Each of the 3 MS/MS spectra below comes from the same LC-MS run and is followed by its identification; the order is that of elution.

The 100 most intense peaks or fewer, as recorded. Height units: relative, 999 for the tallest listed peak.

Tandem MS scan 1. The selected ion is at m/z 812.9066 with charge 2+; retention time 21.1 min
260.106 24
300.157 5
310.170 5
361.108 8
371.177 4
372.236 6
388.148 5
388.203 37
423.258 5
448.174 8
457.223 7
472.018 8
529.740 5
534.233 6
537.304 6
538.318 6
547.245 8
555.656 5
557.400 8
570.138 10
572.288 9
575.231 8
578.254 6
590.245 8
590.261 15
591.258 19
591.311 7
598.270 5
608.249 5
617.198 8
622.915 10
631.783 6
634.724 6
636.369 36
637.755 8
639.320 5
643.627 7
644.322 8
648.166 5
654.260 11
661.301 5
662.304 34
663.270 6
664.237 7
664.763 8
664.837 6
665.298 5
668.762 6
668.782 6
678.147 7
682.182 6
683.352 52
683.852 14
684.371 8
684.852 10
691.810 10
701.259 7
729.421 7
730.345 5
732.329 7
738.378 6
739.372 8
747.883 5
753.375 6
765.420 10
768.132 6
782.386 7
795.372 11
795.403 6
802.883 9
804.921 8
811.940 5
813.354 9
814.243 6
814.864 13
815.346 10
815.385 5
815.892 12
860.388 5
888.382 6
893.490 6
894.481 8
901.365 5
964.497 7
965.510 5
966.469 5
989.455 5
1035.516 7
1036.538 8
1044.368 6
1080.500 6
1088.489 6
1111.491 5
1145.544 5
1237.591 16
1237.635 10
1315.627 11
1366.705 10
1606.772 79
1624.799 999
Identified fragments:
y3: 423.258
y5: 537.304
y6: 636.369
y9: 964.497
y12: 1237.591
y13 2+: 683.352
b2: 260.106
b3: 388.203
b5: 590.261
b6: 661.301
b7: 732.329
b8: 860.388
b13: 1315.627
y14-H2O 2+: 738.378
b3-NH3: 371.177
b4-H2O: 457.223
precursor: 1624.799
y13 2+ iso1: 683.852
Proposed peptides:
  MQKSDAAQEVGGIYK - 90%
Calculated monoisotopic mass: 1623.7927 Da | Protein match: SH3 domain protein (CCNA_03169, A0A0H3CAX6)

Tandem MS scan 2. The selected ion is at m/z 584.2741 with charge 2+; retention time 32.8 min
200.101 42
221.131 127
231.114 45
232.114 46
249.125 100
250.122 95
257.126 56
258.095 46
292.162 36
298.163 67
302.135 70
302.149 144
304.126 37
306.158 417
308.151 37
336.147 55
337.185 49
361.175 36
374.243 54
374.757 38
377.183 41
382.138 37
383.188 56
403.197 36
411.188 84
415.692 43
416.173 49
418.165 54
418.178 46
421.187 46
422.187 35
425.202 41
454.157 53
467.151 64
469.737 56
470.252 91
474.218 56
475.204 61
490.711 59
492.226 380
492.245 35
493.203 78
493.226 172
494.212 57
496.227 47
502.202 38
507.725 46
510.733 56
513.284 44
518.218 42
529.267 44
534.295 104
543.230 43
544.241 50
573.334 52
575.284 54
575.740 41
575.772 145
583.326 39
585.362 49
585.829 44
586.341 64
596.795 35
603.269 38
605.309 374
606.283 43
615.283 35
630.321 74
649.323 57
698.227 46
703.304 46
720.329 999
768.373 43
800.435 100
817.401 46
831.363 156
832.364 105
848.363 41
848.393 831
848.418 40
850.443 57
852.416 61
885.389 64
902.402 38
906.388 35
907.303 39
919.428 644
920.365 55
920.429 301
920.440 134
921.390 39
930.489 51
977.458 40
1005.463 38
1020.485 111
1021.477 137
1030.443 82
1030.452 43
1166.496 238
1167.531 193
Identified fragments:
y2: 306.158
y3: 421.187
y4: 492.226
y5: 605.309
y6: 720.329
y7: 848.393
y8: 919.428
y9: 1020.485
y9 2+: 510.733
b2: 249.125
y4-H2O: 474.218
y4-NH3: 475.204
y6-NH3: 703.304
y7-NH3: 831.363
y7-H2O 2+: 415.692
y8-NH3: 902.402
b2-H2O: 231.114
b3-H2O: 302.149
a2: 221.131
a3: 292.162
precursor-NH3 2+: 575.772
int(AQ): 200.101
y4 iso1: 493.226
y7-NH3 iso1: 832.364
y8 iso1: 920.429
Proposed peptides:
  FTAQDIADMR - 99%
Calculated monoisotopic mass: 1166.5390 Da | Protein match: Quinolinate synthase (nadA, B8H2F3)

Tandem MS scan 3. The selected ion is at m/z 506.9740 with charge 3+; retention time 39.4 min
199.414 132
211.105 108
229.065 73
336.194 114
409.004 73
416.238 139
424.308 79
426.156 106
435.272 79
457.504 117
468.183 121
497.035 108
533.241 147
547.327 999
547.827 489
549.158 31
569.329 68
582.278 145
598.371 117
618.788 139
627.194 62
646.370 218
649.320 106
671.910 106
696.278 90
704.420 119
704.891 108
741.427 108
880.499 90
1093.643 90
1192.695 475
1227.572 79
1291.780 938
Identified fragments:
y7: 741.427
y10: 1093.643
y10 2+: 547.327
y11: 1192.695
y12: 1291.780
y8-NH3: 880.499
b2-NH3: 211.105
y10 2+ iso1: 547.827
Proposed peptides:
  LNVVPVRVPGLAER - 90%
Calculated monoisotopic mass: 1517.9042 Da | Protein match: Nitrogen assimilation regulatory protein ntrX (ntrX, A0A0H3C963)

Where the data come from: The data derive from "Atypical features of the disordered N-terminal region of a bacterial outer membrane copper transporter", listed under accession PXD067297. Biological source: Caulobacter vibrioides NA1000. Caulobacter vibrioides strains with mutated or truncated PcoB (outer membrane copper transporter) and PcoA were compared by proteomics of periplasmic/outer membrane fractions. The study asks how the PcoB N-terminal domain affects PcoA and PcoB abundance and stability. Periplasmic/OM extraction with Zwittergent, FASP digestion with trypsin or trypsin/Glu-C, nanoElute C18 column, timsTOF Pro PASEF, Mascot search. The sample: strain: NA1000; medium: PYE. Digestion: trypsin. MS/MS acquired on timsTOF Pro.